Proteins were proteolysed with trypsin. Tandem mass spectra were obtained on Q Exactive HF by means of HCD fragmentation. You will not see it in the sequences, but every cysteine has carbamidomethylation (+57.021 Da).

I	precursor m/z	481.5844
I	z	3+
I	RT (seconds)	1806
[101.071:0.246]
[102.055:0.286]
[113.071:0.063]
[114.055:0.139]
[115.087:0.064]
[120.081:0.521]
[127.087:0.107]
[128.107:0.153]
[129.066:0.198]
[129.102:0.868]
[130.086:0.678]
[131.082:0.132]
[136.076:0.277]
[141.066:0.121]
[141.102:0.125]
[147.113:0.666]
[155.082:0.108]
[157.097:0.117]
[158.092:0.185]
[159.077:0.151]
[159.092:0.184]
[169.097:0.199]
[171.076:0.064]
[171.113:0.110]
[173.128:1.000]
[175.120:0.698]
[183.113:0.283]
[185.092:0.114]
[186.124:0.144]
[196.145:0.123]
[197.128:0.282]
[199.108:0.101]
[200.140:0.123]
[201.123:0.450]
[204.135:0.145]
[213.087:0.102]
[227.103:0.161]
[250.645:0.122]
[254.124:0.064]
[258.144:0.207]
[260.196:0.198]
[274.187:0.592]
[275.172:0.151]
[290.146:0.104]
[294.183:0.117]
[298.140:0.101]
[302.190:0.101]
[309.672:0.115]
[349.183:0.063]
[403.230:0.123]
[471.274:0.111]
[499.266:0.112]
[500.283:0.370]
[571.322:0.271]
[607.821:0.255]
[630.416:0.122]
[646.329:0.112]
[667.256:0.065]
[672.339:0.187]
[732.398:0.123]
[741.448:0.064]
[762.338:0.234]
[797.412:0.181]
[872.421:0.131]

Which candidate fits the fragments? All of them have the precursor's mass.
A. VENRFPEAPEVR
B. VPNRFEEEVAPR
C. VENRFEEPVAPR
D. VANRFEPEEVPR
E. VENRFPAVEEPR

A fits best. Totals of matched b and y ions: 12 for A, 5 for B, 6 for C, 6 for D and 6 for E.

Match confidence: secure, 99%
Fragment assignments: E immonium 102.055 | F immonium 120.081 | y1-NH3 158.092 | y1 175.120 | a2 201.123 | y4^2+ 250.645 | y2 274.187 | internal-PEA 298.140 | y3 403.230 | b4 499.266 | y4 500.283 | y5 571.322 | y10^2+ 607.821 | b5 646.329 | y11^2+ 672.339 | y7 797.412 | b7 872.421